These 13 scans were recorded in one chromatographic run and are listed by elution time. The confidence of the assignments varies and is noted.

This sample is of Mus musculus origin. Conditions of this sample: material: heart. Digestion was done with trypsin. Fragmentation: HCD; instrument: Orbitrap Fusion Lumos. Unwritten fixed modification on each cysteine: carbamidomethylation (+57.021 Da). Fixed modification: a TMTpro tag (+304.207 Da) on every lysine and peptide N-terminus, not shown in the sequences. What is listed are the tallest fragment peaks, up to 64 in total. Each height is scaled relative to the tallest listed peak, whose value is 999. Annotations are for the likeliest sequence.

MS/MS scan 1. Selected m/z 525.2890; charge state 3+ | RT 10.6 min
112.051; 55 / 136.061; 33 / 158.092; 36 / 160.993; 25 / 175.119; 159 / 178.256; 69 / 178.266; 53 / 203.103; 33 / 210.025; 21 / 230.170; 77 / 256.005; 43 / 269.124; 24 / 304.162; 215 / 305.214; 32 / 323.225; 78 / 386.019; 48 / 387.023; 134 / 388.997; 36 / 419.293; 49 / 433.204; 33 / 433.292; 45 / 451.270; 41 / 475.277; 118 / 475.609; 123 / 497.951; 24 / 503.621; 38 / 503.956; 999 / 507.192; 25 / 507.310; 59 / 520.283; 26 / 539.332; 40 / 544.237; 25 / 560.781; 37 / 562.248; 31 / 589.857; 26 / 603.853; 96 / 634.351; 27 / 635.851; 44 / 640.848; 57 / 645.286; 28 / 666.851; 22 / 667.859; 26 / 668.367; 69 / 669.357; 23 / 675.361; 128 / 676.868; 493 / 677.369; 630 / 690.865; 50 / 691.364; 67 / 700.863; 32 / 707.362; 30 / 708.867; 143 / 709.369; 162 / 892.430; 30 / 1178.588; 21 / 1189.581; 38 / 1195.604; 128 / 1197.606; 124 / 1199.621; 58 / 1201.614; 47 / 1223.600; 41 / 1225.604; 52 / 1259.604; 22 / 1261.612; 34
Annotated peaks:
175.119 → y1
304.162 → y2
433.204 → y3
562.248 → y4
433.292 → b2(2+)
635.851 → b5(2+)
158.092 → y1-NH3
544.237 → y4-H2O
645.286 → y5-CH4SO
691.364 → b6-H2O(2+)
503.956 → precursor-CH4SO(3+)
305.214 → intact tag
First choice: QKM(ox)EEER
Assignment confidence: 0.90
Other candidates: none

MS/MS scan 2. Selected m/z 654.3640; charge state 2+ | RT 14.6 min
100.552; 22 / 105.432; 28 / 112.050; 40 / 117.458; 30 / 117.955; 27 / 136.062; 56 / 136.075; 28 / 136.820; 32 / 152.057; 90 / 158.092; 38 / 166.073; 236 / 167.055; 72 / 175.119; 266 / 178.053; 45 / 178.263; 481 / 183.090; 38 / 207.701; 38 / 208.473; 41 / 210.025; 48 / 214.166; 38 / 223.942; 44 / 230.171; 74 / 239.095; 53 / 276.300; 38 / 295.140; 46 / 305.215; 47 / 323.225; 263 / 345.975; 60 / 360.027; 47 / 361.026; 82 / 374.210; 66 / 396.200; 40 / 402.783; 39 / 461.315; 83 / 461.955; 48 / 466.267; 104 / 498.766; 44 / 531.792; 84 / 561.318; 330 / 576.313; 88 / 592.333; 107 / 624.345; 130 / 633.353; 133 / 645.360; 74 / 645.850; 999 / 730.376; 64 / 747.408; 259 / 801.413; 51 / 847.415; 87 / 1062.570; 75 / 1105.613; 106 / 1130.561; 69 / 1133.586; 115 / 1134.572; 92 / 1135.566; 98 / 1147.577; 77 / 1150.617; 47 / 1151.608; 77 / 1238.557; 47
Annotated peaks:
175.119 → y1
561.318 → y5
847.415 → y8
461.315 → b1
747.408 → b4
374.210 → b4(2+)
466.267 → b6(2+)
1062.570 → b7
531.792 → b7(2+)
158.092 → y1-NH3
730.376 → b4-NH3
801.413 → b5-NH3
645.360 → precursor-H2O(2+)
645.850 → precursor-NH3(2+)
305.215 → intact tag
First choice: RGNDAIMAR
Assignment confidence: 0.90
Other candidates: none

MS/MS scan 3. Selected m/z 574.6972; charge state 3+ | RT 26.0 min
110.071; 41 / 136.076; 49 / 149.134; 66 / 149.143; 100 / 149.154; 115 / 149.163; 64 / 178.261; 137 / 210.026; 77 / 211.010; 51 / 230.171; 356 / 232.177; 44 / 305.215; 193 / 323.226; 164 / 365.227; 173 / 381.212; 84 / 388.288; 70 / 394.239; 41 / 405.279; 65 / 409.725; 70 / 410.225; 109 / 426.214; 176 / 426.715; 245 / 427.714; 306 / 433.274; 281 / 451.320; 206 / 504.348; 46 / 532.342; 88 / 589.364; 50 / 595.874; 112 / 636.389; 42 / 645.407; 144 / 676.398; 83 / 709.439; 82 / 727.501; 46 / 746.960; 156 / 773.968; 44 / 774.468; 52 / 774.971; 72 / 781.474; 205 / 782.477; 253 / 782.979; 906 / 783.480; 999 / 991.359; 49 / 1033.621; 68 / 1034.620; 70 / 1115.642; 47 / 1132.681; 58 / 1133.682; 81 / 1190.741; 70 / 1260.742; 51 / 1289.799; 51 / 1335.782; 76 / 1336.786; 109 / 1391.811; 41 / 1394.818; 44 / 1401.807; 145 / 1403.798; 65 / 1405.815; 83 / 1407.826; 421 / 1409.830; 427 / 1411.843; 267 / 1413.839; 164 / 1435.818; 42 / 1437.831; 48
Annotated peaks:
451.320 → y1
1190.741 → y5
595.874 → y5(2+)
1289.799 → y6
645.407 → y6(2+)
433.274 → b1
532.342 → b2
589.364 → b3
676.398 → b4
636.389 → b6(2+)
405.279 → a1
504.348 → a2
136.076 → imm Y
305.215 → intact tag
First choice: QVGSYKK
Assignment confidence: 0.90
Other candidates: none

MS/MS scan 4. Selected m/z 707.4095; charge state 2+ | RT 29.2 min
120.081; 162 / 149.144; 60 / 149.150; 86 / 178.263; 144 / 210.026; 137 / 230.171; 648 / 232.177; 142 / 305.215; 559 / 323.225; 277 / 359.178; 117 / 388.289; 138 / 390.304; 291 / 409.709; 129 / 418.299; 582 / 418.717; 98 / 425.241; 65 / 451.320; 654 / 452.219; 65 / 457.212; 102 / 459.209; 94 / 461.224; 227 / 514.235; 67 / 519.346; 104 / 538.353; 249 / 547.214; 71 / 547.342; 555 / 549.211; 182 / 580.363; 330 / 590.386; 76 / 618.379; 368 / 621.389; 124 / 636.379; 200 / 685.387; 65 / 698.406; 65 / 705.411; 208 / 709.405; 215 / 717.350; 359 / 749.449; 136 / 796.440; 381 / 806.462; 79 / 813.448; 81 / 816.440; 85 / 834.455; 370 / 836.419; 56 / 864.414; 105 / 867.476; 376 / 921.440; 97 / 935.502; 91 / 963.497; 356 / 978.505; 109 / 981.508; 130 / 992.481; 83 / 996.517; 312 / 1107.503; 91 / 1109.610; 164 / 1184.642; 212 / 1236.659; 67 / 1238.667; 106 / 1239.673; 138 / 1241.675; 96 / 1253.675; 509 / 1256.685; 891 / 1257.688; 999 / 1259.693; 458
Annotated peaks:
451.320 → y1
580.363 → y2
709.405 → y3
796.440 → y4
867.476 → y5
996.517 → y6
418.299 → b1
547.342 → b2
618.379 → b3
705.411 → b4
834.455 → b5
963.497 → b6
425.241 → y5-H2O(2+)
978.505 → y6-H2O
816.440 → b5-H2O
390.304 → a1
519.346 → a2
590.386 → a3
806.462 → a5
935.502 → a6
698.406 → precursor-H2O(2+)
305.215 → intact tag
First choice: LEASEEK
Assignment confidence: 0.99
Other candidates: none

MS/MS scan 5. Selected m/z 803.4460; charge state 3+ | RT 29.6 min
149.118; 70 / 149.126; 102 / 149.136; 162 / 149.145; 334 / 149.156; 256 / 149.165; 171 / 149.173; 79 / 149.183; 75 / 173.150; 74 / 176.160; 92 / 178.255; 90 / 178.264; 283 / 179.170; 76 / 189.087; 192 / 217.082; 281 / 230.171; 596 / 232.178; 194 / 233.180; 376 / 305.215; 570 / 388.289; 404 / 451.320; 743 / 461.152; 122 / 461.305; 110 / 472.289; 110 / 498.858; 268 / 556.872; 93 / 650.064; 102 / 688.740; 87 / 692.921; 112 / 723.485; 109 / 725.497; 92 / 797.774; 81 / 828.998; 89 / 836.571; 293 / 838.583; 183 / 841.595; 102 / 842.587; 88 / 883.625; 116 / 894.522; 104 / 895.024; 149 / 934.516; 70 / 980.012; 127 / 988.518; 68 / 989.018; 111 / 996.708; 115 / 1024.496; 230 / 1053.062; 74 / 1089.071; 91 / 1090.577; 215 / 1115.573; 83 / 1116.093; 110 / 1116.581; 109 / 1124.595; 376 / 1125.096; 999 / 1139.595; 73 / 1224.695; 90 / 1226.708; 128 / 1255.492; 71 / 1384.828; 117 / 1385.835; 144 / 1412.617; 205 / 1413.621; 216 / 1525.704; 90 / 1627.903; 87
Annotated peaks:
451.320 → y1
883.625 → y2
996.708 → y3
498.858 → y3(2+)
472.289 → b2-H2O
797.774 → precursor-NH3(3+)
305.215 → intact tag
First choice: ANMLSEAM(ox)EDLKK
Assignment confidence: 0.45
Other candidates: ANM(ox)LSEAMEDLKK [0.40]

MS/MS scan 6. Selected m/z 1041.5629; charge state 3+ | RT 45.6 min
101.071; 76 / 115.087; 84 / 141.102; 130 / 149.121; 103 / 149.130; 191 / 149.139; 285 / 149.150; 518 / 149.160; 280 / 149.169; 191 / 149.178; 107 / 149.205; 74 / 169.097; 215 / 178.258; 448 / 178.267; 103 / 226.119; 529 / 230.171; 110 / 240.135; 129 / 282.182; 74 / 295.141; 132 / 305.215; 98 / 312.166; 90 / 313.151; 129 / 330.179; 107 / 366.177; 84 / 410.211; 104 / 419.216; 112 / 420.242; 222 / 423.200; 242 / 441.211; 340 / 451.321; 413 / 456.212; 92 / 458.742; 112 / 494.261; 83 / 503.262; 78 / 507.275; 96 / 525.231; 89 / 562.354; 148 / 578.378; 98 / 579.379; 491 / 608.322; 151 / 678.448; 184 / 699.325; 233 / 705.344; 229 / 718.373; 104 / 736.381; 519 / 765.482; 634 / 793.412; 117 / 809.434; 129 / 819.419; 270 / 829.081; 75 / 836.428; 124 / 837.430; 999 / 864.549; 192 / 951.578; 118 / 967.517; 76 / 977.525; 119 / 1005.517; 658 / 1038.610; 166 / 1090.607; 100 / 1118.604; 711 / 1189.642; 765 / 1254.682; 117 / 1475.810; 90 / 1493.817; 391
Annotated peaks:
451.321 → y1
579.379 → y2
678.448 → y3
765.482 → y4
864.549 → y5
951.578 → y6
1038.610 → y7
1254.682 → y9
1493.817 → y12
967.517 → y16(2+)
420.242 → b1
507.275 → b2
608.322 → b3
736.381 → b4
837.430 → b5
1005.517 → b7
1118.604 → b8
1189.642 → b9
562.354 → y2-NH3
1475.810 → y12-H2O
718.373 → b4-H2O
819.419 → b5-H2O
809.434 → a5
977.525 → a7
1090.607 → a8
141.102 → int PA-CO
169.097 → int PA
226.119 → int PQ
240.135 → int PAA
282.182 → int PAI
295.141 → int PQS-H2O
313.151 → int PQS
441.211 → int PQSQ
456.212 → int PAATD
101.071 → imm Q
305.215 → intact tag
First choice: DSTQTPAIAPQSQPAATDSSVSVQK
Assignment confidence: 0.90
Other candidates: none

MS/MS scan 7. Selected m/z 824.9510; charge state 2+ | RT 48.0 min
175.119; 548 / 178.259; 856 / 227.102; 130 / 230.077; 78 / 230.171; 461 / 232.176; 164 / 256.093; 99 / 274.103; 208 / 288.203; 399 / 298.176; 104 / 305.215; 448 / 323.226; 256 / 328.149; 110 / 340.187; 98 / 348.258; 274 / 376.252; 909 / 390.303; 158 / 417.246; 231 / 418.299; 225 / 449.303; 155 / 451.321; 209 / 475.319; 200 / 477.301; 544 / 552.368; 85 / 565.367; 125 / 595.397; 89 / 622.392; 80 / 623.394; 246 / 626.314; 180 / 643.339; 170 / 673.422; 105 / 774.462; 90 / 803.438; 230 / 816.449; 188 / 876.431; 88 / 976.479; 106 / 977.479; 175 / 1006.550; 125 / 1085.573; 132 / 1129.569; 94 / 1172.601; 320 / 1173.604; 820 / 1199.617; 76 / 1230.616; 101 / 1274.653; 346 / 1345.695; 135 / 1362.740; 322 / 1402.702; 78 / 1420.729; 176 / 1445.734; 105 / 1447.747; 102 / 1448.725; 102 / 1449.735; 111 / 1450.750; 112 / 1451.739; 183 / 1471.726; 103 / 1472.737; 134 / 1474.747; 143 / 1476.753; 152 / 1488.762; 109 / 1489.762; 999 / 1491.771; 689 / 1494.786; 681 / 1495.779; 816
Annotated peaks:
175.119 → y1
417.246 → y3
643.339 → y5
976.479 → y8
1172.601 → y10
376.252 → b1
477.301 → b2
673.422 → b4
774.462 → b5
1006.550 → b7
626.314 → y5-NH3
348.258 → a1
449.303 → a2
298.176 → int TPV
328.149 → int TPE
340.187 → int PEI
305.215 → intact tag
First choice: ATPVTMTPEIER
Assignment confidence: 0.99
Other candidates: none

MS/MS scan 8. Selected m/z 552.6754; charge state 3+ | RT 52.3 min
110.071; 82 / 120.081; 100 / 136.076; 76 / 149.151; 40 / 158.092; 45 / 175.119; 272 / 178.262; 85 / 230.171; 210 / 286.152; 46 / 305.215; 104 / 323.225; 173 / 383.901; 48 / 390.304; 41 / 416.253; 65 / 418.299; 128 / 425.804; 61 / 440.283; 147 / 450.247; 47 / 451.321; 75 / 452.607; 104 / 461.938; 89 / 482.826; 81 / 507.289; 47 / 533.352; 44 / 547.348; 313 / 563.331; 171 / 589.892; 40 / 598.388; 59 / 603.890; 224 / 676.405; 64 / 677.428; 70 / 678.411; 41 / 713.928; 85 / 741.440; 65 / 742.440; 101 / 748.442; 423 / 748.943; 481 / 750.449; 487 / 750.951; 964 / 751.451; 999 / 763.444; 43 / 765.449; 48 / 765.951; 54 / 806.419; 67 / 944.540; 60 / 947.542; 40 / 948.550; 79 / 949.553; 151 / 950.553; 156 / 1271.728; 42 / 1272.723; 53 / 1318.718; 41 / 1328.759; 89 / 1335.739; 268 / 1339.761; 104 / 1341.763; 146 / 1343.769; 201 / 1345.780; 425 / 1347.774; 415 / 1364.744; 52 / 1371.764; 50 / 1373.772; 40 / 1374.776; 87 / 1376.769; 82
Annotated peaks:
175.119 → y1
450.247 → y3
563.331 → y4
806.419 → y6
418.299 → b1
425.804 → b2(2+)
482.826 → b3(2+)
547.348 → b4(2+)
603.890 → b5(2+)
677.428 → b6(2+)
158.092 → y1-NH3
286.152 → y2-NH3
390.304 → a1
120.081 → imm F
305.215 → intact tag
First choice: LKNELFQR
Assignment confidence: 0.99
Other candidates: none

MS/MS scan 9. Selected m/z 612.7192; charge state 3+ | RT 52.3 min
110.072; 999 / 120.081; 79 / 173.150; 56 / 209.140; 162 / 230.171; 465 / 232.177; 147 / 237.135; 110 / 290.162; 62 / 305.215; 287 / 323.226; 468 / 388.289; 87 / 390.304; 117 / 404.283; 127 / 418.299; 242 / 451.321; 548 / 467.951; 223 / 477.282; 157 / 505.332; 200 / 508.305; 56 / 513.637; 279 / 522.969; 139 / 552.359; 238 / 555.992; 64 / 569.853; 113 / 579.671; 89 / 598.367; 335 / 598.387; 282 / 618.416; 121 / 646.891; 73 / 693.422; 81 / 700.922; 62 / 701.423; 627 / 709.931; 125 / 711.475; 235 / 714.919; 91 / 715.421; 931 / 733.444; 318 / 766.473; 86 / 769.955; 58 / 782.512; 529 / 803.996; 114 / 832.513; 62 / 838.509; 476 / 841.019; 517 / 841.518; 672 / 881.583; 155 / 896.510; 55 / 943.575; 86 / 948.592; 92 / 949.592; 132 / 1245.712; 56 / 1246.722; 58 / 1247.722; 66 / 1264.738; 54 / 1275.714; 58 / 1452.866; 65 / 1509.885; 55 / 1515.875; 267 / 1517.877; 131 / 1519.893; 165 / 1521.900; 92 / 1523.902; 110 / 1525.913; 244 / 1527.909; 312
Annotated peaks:
451.321 → y1
552.359 → y4(2+)
709.931 → y7(2+)
418.299 → b1
505.332 → b2
618.416 → b3
733.444 → b4
896.510 → b5
693.422 → b7(2+)
700.922 → y7-H2O(2+)
701.423 → y7-NH3(2+)
390.304 → a1
305.215 → intact tag
First choice: LSLDYGKK
Assignment confidence: 0.99
Other candidates: none

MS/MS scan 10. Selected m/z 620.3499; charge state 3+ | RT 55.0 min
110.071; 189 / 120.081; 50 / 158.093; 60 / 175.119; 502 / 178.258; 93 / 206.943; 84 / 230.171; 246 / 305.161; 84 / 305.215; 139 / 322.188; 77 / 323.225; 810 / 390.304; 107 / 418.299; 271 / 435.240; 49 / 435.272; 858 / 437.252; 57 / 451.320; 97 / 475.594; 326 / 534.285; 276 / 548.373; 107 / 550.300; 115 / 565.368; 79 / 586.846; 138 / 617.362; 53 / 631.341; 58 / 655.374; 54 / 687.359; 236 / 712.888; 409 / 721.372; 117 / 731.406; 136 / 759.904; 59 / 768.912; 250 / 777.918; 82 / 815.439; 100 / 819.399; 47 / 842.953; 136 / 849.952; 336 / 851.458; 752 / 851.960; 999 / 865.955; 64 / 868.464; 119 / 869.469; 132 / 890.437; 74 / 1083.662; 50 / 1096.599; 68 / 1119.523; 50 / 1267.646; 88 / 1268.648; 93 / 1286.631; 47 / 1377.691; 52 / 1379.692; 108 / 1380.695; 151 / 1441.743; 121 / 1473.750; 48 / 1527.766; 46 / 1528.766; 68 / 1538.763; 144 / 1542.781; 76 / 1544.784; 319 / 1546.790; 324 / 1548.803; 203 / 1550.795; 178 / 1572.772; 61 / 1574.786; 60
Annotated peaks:
175.119 → y1
322.188 → y2
435.272 → y3
550.300 → y4
1441.743 → y12
721.372 → y12(2+)
418.299 → b1
655.374 → b9(2+)
712.888 → b10(2+)
158.093 → y1-NH3
305.161 → y2-NH3
390.304 → a1
120.081 → imm F
305.215 → intact tag
First choice: ITASDRLFTDIFR
Assignment confidence: 0.90
Other candidates: none

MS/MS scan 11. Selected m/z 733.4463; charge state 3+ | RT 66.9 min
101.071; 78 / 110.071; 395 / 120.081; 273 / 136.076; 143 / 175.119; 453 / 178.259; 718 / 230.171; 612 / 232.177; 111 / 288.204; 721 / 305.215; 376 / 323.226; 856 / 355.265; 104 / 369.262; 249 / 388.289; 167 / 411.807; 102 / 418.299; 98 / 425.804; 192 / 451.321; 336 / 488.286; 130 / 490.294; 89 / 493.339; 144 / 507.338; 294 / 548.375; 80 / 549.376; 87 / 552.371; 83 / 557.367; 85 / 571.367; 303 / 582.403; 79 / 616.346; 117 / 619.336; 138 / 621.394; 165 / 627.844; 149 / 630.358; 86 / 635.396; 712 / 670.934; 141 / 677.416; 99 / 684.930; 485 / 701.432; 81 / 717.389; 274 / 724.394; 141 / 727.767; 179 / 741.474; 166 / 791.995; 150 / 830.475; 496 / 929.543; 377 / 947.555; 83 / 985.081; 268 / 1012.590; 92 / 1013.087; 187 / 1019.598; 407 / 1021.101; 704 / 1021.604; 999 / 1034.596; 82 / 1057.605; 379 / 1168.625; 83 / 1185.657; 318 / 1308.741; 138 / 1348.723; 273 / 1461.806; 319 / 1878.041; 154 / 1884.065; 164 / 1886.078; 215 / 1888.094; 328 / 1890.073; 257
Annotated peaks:
175.119 → y1
288.204 → y2
488.286 → y4
616.346 → y5
717.389 → y6
830.475 → y7
929.543 → y8
1057.605 → y9
1185.657 → y10
1348.723 → y11
1461.806 → y12
369.262 → b1(2+)
425.804 → b2(2+)
507.338 → b3(2+)
571.367 → b4(2+)
635.396 → b5(2+)
684.930 → b6(2+)
741.474 → b7(2+)
791.995 → b8(2+)
1168.625 → y10-NH3
947.555 → b11-NH3(2+)
727.767 → precursor-NH3(3+)
101.071 → imm Q
136.076 → imm Y
305.215 → intact tag
First choice: KLYQQVLTQAELR
Assignment confidence: 0.99
Other candidates: none

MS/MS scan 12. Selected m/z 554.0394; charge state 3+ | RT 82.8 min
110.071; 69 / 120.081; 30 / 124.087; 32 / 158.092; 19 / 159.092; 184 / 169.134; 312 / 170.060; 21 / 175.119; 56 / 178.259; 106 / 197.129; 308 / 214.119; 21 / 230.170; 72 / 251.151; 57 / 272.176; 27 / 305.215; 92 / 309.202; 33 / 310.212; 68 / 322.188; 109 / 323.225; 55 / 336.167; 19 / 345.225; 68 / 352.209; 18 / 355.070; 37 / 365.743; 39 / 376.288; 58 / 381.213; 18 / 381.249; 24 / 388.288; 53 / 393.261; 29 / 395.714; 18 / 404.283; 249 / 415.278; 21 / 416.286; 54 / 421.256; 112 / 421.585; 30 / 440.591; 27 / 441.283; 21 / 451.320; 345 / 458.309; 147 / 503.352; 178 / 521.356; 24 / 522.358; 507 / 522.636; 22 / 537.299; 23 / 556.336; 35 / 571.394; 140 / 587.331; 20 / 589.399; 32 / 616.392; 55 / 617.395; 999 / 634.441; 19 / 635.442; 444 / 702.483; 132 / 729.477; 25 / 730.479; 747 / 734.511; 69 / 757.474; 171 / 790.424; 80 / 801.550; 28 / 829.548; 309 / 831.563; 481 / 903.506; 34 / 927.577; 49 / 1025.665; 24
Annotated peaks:
451.320 → y1
522.358 → y2
635.442 → y3
734.511 → y4
831.563 → y5
416.286 → y5(2+)
404.283 → b1
503.352 → b2
617.395 → b3
730.479 → b4
829.548 → b5
1025.665 → b7
376.288 → a1
589.399 → a3
702.483 → a4
801.550 → a5
169.134 → int VP-CO
197.129 → int VP
214.119 → int VN
310.212 → int IVP
381.249 → int PVIA
305.215 → intact tag
First choice: VVNIVPVIAK
Assignment confidence: 0.99
Other candidates: none

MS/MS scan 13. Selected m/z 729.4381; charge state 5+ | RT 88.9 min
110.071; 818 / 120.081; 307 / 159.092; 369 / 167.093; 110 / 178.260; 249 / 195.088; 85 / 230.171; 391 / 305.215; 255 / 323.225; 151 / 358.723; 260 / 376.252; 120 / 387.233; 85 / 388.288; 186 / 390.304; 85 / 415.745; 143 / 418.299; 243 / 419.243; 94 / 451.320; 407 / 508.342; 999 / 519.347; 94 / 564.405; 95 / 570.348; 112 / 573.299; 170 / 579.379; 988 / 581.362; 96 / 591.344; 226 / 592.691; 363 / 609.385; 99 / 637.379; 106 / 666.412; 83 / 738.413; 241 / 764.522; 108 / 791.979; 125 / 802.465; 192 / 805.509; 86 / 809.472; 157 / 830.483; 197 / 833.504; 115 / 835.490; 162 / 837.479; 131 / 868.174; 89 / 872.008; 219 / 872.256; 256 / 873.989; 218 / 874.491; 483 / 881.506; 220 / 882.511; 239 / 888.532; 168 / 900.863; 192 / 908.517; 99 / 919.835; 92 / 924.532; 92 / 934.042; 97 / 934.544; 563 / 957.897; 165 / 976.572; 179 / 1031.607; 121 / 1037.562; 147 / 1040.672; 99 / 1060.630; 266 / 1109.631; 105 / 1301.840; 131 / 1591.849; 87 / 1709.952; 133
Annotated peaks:
451.320 → y1
508.342 → y2
579.379 → y3
358.723 → y4(2+)
387.233 → y5(2+)
830.483 → y6
415.745 → y6(2+)
570.348 → y9(2+)
888.532 → y15(2+)
592.691 → y15(3+)
376.252 → b1
591.344 → b3
738.413 → b4
837.479 → b5
908.517 → b6
1037.562 → b7
791.979 → b9(2+)
934.544 → b12(2+)
802.465 → b17(3+)
835.490 → b18(3+)
900.863 → b20(3+)
976.572 → b23(3+)
167.093 → int GH-CO
195.088 → int GH
637.379 → int PARVNV
110.071 → imm H
120.081 → imm F
305.215 → intact tag
First choice: ANTFVAELKGLDPARVNVPVIGGHAGK
Assignment confidence: 0.90
Other candidates: none